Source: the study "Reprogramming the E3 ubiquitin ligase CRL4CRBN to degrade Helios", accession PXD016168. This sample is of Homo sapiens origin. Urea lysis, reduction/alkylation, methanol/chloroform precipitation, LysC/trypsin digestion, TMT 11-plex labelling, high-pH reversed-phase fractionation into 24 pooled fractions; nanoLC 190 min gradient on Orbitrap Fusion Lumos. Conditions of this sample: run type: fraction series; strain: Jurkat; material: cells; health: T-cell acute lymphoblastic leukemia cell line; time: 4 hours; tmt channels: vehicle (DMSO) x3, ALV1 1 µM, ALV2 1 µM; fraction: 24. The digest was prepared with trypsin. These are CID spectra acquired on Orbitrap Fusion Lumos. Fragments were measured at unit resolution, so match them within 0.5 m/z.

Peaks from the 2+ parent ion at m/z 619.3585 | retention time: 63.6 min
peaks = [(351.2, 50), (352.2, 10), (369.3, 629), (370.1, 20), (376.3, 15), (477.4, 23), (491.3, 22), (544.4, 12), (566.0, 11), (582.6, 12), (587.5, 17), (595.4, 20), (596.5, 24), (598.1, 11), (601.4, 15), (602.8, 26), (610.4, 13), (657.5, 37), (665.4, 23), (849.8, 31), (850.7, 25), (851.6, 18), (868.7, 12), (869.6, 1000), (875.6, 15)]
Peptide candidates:
- [+229.1629]-SGGLLPDPPR, fairly high
PTMs: a TMT 6/10/11-plex tag on the N-terminus
Error: -0.4 ppm
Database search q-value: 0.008
From protein: YLP motif-containing protein 1 (YLPM1, P49750)
Species: Homo sapiens
Order not fixed by the main ion series: S1-L5, P6-D7, P8-R10
Annotated peaks:
351.2: y3-H2O
369.3: y3
370.1: y3 isotope
657.5: b5
869.6: b7